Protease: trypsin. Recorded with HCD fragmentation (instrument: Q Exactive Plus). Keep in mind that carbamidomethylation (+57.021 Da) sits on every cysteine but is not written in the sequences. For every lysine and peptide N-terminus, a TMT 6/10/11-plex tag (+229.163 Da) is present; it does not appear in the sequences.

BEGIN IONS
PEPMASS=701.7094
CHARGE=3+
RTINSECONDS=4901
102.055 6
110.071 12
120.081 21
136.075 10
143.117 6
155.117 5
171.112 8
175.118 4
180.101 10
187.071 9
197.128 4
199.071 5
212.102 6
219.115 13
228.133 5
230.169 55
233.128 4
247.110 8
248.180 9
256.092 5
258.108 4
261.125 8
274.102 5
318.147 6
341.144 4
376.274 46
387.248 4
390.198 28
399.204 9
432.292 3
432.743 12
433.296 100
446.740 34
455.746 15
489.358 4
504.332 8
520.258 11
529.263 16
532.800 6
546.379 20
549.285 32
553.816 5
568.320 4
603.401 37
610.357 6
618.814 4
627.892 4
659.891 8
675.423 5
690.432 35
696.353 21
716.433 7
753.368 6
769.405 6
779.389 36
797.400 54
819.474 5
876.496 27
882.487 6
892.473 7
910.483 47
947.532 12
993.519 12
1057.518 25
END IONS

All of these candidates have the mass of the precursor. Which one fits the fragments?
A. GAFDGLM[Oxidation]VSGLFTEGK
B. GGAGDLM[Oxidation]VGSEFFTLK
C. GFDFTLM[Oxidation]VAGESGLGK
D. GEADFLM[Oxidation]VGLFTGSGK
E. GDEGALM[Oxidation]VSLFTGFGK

(C)

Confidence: 99%
Identified fragments:
imm. E: 102.055
imm. F: 120.081
int VA-CO: 143.117
int VA: 171.112
int GE: 187.071
int M[Oxidation]V-CO: 219.115
int VAG: 228.133
intact tag: 230.169
int M[Oxidation]V: 247.110
int GES-H2O: 256.092
int AGE: 258.108
int LM[Oxidation]: 261.125
int GES: 274.102
int M[Oxidation]VA: 318.147
y(1): 376.274
y(2): 433.296
y(3): 546.379
b(3): 549.285
y(4): 603.401
y(5): 690.432
b(4): 696.353
y(13)-NH3^2: 769.405
b(5)-H2O: 779.389
b(5): 797.400
y(6): 819.474
y(7): 876.496
a(6): 882.487
b(6)-H2O: 892.473
b(6): 910.483
y(8): 947.532
b(7)-CH4SO: 993.519
b(7): 1057.518